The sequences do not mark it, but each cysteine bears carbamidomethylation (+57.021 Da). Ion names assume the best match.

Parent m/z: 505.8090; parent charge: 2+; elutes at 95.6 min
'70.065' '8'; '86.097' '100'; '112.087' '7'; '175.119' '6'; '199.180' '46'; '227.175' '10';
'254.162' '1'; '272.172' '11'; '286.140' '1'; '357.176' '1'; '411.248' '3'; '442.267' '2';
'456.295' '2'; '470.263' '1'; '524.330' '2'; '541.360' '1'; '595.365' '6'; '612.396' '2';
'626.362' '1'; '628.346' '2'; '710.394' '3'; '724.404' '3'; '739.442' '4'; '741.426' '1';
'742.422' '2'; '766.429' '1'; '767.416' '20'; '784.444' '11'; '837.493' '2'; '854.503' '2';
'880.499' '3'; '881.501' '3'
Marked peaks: y(1) +R 175.119; y(2) +P 272.172; y(4) +LR 541.360; y(5) +A 612.396; y(7) +GD 784.444; b(2) +LL 227.175; b(5) +GDA 470.263; b(7) +LR 739.442; y(2)-H2O 254.162; y(3)-NH3 411.248; y(4)-NH3 524.330; y(5)-NH3 595.365; y(6)-NH3 710.394; y(7)-H2O 766.429; y(7)-NH3 767.416; y(8)-NH3 880.499; a(2) 199.180; a(5) 442.267; int(LGD) 286.140; int(LGDA) 357.176; immonium P 70.065; immonium L/I 86.097; immonium R-NH3 112.087; y(8)-NH3 isotope 881.501
First choice: LLGDALRPR 99%
Mods: none
Monoisotopic mass: 1009.6033 Da
Explained intensity: 95%
Order taken from the database: G3-D4, L6-R7

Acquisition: Proteins were proteolysed with trypsin.